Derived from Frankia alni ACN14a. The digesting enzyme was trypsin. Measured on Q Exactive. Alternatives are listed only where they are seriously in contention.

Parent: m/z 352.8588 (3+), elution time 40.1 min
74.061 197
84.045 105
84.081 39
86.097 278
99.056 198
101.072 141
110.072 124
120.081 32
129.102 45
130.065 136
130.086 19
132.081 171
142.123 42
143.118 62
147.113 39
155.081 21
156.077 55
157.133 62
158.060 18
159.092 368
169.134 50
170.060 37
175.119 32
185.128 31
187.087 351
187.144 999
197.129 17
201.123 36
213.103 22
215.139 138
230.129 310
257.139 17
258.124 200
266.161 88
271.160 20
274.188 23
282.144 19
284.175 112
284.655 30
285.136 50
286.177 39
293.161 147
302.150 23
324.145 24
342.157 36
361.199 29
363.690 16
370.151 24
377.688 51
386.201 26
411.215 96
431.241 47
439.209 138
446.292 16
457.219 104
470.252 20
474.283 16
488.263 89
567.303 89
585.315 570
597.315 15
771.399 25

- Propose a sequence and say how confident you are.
  TLAWPGFHK
Reliability: 99%

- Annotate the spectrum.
  147.113 is y1, 74.061 is y1 2+, 284.175 is y2, 431.241 is y3, 488.263 is y4, 585.315 is y5, 293.161 is y5 2+, 771.399 is y6, 386.201 is y6 2+, 215.139 is b2, 286.177 is b3, 129.102 is y1-H2O, 130.086 is y1-NH3, 266.161 is y2-H2O, 470.252 is y4-H2O, 377.688 is y6-NH3 2+, 197.129 is b2-H2O, 187.144 is a2, 155.081 is internal PG, 157.133 is internal LA-CO, 185.128 is internal LA, 230.129 is internal AW-CO, 257.139 is internal FH-CO, 258.124 is internal AW, 285.136 is internal FH, 302.150 is internal PGF, 342.157 is internal GFH, 439.209 is internal PGFH, 84.081 is Imm-K-NH3, 86.097 is Imm-L/I, 110.072 is Imm-H, 120.081 is Imm-F, 159.092 is Imm-W

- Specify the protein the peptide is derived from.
  Enzyme putative FAD/NAD(P)-binding domain (FRAAL4528, Q0RH63), residues 289 to 297.

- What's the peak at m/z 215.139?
  That's b2 at m/z 215.139, in other words the first 2 residues (TL), charge 1+.

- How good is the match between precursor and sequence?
  Theoretical m/z = 352.8590, thus error = -0.6 ppm.